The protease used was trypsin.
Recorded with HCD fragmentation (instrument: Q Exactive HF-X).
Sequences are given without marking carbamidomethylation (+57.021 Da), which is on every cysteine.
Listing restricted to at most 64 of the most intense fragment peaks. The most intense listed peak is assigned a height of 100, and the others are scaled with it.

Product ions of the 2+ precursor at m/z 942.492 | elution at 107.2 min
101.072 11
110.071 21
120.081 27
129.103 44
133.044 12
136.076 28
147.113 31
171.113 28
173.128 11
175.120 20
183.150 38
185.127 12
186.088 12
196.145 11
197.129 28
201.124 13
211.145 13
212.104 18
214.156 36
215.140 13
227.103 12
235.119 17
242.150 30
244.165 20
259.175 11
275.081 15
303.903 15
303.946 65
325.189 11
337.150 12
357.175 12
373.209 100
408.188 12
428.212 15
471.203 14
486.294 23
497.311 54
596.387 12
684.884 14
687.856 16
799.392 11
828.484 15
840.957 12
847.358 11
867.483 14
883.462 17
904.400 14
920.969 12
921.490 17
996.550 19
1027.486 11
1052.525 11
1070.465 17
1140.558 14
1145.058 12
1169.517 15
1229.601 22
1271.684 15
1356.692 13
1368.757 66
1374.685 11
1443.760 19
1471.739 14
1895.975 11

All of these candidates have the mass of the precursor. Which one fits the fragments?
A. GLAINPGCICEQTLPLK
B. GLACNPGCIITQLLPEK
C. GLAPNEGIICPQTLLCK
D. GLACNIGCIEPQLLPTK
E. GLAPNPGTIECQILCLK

Option B.

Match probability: 99%
Peak labels:
147.113  y1
373.209  y3
486.294  y4
828.484  y7
1368.757  y12
684.884  y12^2
171.113  b2
242.150  b3
129.103  y1-H2O
214.156  a3
101.072  Q immonium
133.044  C(cam) immonium